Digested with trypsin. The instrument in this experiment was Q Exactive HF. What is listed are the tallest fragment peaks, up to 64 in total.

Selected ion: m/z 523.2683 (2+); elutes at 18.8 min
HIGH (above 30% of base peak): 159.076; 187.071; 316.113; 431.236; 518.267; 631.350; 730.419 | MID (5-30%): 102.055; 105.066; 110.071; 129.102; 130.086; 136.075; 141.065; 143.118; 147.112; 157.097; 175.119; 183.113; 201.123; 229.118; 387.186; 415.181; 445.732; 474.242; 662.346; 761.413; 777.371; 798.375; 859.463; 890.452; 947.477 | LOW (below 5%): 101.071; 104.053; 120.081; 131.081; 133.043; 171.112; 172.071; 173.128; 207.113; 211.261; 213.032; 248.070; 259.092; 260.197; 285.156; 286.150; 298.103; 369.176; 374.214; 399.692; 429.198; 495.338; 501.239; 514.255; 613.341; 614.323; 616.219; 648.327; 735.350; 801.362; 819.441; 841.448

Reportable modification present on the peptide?
No, nothing to report.

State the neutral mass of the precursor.
1044.522 Da, from (m/z − 1.00728) × 2.

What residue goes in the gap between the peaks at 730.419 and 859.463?
gap=129.044; residue=glutamate (E); residue mass=129.043

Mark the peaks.
y1 at 175.119 | y3 at 374.214 | y4 at 431.236 | y5 at 518.267 | y6 at 631.350 | y7 at 730.419 | y8 at 859.463 | b2 at 187.071 | b3 at 316.113 | b4 at 415.181 | y2-NH3 at 286.150 | y5-NH3 at 501.239 | y6-H2O at 613.341 | y6-NH3 at 614.323 | y8-H2O at 841.448 | b3-H2O at 298.103 | a2 at 159.076 | a4 at 387.186 | precursor-H2O²⁺ at 514.255 | internal LS-CO at 173.128 | internal LS-H2O at 183.113 | internal LS at 201.123 | internal EV at 229.118 | internal EE at 259.092 | Q immonium at 101.071 | E immonium at 102.055

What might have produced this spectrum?
GEEVLSGAQR [almost certain]

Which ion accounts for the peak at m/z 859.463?
The ion y8 gives the peak at m/z 859.463; it corresponds to the last 8 residues (EVLSGAQR), charge 1+.

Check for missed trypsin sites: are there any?
No site was missed.